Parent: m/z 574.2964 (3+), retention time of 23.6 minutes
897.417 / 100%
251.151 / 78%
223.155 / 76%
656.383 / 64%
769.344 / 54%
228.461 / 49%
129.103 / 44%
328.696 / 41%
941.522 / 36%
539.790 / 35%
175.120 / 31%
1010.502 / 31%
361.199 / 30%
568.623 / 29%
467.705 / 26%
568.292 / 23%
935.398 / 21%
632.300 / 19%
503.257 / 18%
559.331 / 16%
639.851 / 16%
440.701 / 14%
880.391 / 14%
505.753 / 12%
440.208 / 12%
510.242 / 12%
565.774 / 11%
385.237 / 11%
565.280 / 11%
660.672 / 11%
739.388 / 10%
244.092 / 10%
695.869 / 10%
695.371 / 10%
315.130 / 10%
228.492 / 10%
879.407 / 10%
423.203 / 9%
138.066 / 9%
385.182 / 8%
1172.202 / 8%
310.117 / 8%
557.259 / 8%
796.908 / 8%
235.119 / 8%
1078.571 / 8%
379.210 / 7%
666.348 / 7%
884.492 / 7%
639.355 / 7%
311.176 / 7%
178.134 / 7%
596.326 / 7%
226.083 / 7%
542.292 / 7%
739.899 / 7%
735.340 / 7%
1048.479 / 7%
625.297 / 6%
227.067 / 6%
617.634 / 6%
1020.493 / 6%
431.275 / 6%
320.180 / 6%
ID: QDAQSLHGDIPQKQR (prob. 0.99)
Mods: none
Molecular formula: C71H117N25O25
Calculated monoisotopic mass: 1719.8652 Da
Matched intensity: 40%
Bonds covered: 13 of 14
Protein match: Nucleolar RNA helicase 2 (DDX21, Q9NR30)
Taxon: Homo sapiens
Annotation: 175.120: y1, 431.275: y3, 559.331: y4, 656.383: y5, 328.696: y5 2+, 385.237: y6 2+, 884.492: y7, 941.522: y8, 1078.571: y9, 539.790: y9 2+, 596.326: y10 2+, 639.851: y11 2+, 739.388: y13 2+, 796.908: y14 2+, 244.092: b2, 315.130: b3, 639.355: y5-NH3, 320.180: y5-NH3 2+, 695.371: y12-NH3 2+, 226.083: b2-H2O, 227.067: b2-NH3, 625.297: b6-H2O, 935.398: b9-NH3, 467.705: b9-H2O 2+, 1048.479: b10-NH3, 568.292: prec-H2O 3+, 568.623: prec-NH3 3+, 310.117: HGD internal, 695.869: y12-NH3 2+ 13C

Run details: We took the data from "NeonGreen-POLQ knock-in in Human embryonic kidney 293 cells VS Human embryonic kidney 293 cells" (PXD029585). This one is from Homo sapiens. Conditions of this sample: strain: HEK-293T; material: nuclear extract; extract: mNeonGreen-Trap immunoprecipitation. Digestion enzyme: trypsin. Fragmentation: HCD; instrument: Orbitrap Exploris 480.